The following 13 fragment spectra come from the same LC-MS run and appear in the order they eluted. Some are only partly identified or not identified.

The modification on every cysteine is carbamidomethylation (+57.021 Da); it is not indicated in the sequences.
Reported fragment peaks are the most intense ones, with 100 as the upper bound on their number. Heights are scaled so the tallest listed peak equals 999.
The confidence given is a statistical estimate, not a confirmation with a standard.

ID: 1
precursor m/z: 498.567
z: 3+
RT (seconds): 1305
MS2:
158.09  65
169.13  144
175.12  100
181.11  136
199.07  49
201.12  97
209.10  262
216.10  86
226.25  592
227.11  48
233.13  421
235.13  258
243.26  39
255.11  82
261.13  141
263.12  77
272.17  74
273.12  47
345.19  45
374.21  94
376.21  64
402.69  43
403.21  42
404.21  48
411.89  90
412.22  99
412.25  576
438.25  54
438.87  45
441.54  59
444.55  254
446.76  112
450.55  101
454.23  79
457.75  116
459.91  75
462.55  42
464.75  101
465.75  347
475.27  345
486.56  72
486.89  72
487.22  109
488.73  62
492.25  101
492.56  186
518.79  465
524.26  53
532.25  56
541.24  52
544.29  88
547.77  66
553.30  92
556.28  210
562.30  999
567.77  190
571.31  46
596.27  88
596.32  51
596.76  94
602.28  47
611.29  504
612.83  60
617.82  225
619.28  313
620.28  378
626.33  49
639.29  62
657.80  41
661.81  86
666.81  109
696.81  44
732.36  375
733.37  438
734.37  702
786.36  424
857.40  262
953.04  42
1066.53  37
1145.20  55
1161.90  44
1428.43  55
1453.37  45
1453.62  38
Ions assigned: 175.12 y1 +R | 272.17 y2 +P | 412.25 y7++ | 524.26 y9++ +GS(+79.97) | 567.77 y10++ +S | 611.29 y11++ +S | 450.55 y12+++ +Q | 273.12 b3 +GSQ | 158.09 y1-NH3 | 596.32 y5-NH3 | 446.76 y8-H3PO4++ | 475.27 y9-H3PO4++ | 518.79 y10-H3PO4++ | 562.30 y11-H3PO4++ | 602.28 y11-H2O++ | 626.33 y12-H3PO4++ | 666.81 y12-NH3++ | 255.11 b3-H2O | 492.56 precursor-H2O+++
Candidate: GSQSSGS(+79.97)PINARPR
Assignment confidence: 0.99
Also possible: none found

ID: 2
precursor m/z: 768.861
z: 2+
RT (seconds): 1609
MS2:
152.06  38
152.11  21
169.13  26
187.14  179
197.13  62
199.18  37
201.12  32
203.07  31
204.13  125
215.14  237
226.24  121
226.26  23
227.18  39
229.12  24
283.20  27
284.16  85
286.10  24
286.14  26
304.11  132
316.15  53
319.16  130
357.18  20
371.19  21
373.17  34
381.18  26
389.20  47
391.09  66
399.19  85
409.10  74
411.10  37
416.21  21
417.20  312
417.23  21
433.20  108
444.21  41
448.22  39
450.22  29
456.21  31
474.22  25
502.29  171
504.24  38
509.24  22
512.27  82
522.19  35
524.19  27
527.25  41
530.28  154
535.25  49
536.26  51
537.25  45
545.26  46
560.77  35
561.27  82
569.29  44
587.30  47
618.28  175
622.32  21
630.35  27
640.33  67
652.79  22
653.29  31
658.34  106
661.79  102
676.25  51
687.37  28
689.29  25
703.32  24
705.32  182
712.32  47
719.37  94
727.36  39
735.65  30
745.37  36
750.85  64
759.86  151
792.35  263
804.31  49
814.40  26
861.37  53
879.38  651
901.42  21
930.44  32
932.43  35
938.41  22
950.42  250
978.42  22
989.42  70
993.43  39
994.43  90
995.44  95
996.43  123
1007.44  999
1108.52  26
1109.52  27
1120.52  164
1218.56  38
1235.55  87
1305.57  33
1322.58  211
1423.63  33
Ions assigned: no ion series assigned
Candidate: no confident match

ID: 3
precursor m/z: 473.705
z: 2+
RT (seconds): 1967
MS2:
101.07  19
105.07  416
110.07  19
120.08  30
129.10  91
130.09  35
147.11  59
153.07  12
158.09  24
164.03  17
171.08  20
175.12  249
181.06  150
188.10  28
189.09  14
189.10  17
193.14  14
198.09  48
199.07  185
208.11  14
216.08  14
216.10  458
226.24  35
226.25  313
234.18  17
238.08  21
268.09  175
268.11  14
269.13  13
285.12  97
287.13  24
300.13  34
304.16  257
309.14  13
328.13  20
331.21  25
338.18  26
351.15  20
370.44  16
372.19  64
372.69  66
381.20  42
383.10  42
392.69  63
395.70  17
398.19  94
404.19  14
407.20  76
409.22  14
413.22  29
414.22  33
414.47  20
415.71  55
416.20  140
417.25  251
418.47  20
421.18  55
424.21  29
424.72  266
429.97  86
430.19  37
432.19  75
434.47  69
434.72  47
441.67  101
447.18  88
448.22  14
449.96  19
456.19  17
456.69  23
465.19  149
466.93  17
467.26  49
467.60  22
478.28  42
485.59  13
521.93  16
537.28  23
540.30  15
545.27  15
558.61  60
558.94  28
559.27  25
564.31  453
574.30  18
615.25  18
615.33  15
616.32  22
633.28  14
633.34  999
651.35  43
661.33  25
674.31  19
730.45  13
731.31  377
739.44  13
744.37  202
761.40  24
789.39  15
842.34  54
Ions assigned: 175.12 y1 +R | 304.16 y2 +E | 417.25 y3 +I | 564.31 y4 +F | 731.31 y5 +S(+79.97) | 430.19 y6++ +Q | 216.10 b2 +SQ | 383.10 b3 +S(+79.97) | 158.09 y1-NH3 | 287.13 y2-NH3 | 633.34 y5-H3PO4 | 761.40 y6-H3PO4 | 842.34 y6-NH3 | 381.20 y6-H3PO4++ | 421.18 y6-H2O++ | 198.09 b2-H2O | 199.07 b2-NH3 | 285.12 b3-H3PO4 | 432.19 b4-H3PO4 | 545.27 b5-H3PO4 | 674.31 b6-H3PO4 | 188.10 a2 | 424.72 precursor-H3PO4++ | 465.19 precursor-NH3++ | 101.07 imm. Q | 120.08 imm. F
Candidate: SQS(+79.97)FIER
Assignment confidence: 0.98
Also possible: none found

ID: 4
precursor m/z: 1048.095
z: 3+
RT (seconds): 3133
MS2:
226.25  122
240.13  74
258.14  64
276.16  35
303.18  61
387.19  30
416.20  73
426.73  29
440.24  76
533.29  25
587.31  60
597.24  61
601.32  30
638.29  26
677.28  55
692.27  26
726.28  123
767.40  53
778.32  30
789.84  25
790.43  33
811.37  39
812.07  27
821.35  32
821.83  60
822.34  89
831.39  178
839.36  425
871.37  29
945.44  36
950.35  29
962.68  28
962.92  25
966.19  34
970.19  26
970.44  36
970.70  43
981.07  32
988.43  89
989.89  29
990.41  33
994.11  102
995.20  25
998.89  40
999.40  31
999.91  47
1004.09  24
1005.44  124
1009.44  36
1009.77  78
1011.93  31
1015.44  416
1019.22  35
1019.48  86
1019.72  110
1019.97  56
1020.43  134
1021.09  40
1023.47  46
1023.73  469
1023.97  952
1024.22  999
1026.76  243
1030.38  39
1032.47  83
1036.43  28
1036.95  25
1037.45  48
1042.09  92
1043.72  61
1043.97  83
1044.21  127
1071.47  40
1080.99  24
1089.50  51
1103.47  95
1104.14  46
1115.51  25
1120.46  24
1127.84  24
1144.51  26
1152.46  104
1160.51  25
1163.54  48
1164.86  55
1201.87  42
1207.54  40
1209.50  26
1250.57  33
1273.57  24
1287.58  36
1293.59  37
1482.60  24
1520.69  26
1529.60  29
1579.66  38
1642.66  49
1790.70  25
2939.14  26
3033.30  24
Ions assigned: 276.16 y2 +EK | 1030.38 y8 | 1642.66 y14 | 821.83 y14++ | 1036.95 y18++ | 258.14 y2-H2O | 387.19 y3-H2O | 1103.47 y10-H3PO4 | 1482.60 b13-H2O | 962.92 b17-NH3++ | 1015.44 precursor-H3PO4+++ | 1042.09 precursor-H2O+++ | 822.34 y14++ isotope | 1037.45 y18++ isotope
Candidate: IPVY(+79.97)DSAEDELTSEPSKNGES(+79.97)NTNEEK
Assignment confidence: 0.10
Also possible: IPVYDS(+79.97)AEDELTSEPSKNGES(+79.97)NTNEEK - 0.10; IPVYDSAEDELTS(+79.97)EPSKNGES(+79.97)NTNEEK - 0.05; IPVY(+79.97)DSAEDELTSEPSKNGESNT(+79.97)NEEK - 0.05
Too few site-determining ions to place the modification firmly.

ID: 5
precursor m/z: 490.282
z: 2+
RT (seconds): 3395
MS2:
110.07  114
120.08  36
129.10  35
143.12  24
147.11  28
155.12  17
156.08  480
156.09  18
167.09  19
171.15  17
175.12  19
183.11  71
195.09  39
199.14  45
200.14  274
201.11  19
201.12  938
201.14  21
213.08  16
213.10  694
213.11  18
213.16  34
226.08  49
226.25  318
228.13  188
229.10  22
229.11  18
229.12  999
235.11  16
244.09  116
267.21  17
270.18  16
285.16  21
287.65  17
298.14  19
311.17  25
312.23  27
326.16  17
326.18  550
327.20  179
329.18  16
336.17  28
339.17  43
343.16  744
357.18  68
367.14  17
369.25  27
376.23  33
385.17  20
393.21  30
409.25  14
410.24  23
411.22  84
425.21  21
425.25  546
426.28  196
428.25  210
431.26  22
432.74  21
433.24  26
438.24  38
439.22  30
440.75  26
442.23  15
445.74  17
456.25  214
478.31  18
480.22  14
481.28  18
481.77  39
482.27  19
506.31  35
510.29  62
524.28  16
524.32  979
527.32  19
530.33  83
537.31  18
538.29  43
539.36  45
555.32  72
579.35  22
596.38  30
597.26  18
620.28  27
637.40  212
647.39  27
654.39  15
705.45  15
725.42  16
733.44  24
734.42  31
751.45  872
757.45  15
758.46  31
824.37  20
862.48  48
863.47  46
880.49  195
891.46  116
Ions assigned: no ion series assigned
Candidate: no reliable match

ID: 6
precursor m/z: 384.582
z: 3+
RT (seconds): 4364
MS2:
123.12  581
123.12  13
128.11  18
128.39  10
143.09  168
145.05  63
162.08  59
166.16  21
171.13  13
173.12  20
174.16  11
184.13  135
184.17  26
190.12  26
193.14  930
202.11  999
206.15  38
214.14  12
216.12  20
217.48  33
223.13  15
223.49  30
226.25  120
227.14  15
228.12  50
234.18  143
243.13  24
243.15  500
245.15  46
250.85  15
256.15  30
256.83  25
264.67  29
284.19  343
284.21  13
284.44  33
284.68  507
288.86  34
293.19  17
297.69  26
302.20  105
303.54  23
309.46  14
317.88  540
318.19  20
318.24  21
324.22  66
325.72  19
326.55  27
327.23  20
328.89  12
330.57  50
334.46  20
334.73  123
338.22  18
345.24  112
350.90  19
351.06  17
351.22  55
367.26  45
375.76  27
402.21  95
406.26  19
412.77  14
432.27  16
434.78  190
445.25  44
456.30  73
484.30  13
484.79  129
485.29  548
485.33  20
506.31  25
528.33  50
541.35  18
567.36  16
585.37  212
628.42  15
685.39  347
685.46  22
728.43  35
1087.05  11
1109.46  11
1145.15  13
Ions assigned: no ion series assigned
Candidate: no reliable match

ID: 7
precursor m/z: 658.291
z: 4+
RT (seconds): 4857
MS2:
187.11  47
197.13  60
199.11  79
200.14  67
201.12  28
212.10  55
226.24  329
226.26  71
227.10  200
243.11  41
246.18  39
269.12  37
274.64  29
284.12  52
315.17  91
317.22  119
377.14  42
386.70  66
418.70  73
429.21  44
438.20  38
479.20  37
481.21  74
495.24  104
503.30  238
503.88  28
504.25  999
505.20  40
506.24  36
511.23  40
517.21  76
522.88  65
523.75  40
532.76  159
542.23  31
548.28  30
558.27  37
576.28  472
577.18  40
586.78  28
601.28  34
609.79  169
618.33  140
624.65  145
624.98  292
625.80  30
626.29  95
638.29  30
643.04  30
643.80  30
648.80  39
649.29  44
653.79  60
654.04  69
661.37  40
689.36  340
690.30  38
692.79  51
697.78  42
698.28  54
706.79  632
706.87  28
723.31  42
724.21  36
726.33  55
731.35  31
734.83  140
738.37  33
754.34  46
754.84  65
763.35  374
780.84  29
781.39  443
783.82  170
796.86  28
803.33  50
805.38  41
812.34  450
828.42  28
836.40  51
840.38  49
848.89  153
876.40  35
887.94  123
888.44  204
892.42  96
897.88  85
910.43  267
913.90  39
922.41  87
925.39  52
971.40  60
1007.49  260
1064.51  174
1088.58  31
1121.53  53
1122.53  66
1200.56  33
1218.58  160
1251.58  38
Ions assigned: no ion series assigned
Candidate: none found

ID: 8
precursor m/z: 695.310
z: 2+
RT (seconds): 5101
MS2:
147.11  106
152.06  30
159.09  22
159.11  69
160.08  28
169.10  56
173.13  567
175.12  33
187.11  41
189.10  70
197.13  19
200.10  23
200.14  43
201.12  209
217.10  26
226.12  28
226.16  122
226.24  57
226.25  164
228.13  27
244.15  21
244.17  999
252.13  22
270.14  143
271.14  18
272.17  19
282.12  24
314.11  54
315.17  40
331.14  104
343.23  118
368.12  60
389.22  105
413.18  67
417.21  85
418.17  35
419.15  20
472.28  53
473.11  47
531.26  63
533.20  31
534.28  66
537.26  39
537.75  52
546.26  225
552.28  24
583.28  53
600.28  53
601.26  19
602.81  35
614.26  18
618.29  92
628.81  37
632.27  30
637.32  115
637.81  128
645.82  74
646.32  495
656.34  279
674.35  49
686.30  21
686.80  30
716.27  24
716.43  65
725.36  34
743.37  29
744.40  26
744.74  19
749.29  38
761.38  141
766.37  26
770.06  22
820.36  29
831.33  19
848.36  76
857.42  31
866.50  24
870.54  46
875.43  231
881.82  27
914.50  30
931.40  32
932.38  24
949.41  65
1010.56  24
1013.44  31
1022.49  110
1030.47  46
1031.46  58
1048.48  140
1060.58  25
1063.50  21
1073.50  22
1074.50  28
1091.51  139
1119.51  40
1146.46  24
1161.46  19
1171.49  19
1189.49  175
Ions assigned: 147.11 y1 +K | 244.17 y2 +P | 343.23 y3 +V | 1189.49 y10 | 201.12 b2 +LS | 1146.46 b10 | 226.16 y2-H2O | 1091.51 y10-H3PO4 | 1171.49 y10-H2O | 546.26 y10-H3PO4++ | 949.41 b9-H3PO4 | 1048.48 b10-H3PO4 | 173.13 a2 | 646.32 precursor-H3PO4++ | 686.30 precursor-H2O++ | 686.80 precursor-NH3++ | 197.13 internal VP
Candidate: LSDCS(+79.97)GSLFVPK
Assignment confidence: 0.30
Also possible: LSDCSGS(+79.97)LFVPK - 0.10
Too few site-determining ions to place the modification firmly.

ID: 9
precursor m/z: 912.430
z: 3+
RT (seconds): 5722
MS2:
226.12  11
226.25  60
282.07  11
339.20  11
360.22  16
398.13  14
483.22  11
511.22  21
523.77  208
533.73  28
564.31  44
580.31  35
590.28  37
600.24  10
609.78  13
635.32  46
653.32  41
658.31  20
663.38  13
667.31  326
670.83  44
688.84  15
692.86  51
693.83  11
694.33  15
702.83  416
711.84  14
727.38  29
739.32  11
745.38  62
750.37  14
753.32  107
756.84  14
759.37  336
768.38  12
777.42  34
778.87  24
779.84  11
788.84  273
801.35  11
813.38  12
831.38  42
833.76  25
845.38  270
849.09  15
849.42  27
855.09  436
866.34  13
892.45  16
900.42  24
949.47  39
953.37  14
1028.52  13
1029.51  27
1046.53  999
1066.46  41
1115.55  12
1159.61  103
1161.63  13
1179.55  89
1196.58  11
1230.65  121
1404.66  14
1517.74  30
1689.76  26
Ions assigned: no ion series assigned
Candidate: no peptide assigned

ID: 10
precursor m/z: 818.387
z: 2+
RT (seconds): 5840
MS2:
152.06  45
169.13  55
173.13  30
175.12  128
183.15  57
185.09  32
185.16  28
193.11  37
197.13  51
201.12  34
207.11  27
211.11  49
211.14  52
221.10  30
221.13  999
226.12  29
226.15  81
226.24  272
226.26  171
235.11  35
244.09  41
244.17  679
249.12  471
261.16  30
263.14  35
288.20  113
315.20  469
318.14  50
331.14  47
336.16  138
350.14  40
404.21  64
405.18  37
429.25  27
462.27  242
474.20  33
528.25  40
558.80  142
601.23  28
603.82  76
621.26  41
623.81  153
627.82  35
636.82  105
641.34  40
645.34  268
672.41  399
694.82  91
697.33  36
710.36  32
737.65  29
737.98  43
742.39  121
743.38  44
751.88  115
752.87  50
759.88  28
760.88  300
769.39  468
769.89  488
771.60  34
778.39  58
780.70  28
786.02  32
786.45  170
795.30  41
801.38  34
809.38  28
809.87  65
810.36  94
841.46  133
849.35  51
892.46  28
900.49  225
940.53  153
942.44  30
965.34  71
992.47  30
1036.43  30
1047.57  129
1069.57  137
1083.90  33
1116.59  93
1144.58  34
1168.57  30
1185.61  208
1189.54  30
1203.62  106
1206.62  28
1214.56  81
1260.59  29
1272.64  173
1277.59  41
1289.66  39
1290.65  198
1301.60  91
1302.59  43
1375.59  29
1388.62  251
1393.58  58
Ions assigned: no ion series assigned
Candidate: not identified

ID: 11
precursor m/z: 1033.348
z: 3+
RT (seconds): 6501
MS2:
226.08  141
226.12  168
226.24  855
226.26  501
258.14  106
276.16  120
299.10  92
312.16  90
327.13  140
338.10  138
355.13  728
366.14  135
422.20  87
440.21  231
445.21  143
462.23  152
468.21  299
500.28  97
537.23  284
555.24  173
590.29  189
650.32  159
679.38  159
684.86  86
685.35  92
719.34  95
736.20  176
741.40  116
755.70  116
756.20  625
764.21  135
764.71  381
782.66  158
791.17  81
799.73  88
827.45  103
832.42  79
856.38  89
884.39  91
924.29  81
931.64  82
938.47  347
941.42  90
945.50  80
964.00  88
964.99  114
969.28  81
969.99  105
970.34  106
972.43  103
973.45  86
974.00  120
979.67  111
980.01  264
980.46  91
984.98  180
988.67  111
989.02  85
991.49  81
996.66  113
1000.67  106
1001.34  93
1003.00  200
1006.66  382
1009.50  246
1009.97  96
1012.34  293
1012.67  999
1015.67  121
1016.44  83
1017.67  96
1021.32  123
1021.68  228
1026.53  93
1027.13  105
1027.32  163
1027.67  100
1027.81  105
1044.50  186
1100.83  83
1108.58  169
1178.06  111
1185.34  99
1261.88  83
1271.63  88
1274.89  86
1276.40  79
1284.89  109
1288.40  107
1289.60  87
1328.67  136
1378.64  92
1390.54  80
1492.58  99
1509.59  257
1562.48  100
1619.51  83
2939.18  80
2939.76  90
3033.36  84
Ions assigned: no ion series assigned
Candidate: not identified

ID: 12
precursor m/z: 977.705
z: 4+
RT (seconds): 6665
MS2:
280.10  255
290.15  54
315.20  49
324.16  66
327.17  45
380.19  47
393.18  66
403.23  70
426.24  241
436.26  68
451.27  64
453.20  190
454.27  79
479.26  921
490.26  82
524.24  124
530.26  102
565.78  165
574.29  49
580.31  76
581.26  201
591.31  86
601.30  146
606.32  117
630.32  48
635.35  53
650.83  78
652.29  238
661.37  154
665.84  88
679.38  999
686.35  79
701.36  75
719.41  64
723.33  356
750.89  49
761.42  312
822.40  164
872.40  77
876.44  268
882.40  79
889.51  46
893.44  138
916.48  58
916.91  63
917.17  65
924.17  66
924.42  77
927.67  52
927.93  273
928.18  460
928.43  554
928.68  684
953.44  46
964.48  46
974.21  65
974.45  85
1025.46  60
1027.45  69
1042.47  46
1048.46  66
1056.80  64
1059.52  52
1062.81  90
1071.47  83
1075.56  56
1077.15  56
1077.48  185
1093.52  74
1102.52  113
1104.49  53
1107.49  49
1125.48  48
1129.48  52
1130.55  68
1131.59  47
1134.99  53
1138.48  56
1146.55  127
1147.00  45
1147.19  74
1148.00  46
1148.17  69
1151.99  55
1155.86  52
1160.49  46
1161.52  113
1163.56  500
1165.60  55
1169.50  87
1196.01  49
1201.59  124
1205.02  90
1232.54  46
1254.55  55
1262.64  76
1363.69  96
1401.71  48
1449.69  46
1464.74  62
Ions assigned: no ion series assigned
Candidate: no reliable match

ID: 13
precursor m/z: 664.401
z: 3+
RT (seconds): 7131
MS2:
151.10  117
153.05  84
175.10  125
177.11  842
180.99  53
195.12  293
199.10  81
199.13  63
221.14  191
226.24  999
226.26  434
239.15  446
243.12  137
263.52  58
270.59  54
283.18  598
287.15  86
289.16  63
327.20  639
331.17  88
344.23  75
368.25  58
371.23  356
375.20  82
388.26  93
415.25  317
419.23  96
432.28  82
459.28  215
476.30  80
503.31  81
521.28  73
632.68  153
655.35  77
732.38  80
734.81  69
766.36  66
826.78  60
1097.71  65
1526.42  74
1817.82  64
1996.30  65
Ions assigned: no ion series assigned
Candidate: unidentified

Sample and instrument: Taxon: Arabidopsis thaliana. The sample: strain: Col-0; genotype: wild type; material: shoot; treatment: abscisic acid (ABA); dose: 50 µM; time: 90 min; extract: phosphopeptide enrichment (HAMMOC). The protease used was trypsin. Instrument used: Q Exactive. Fragmentation used: HCD.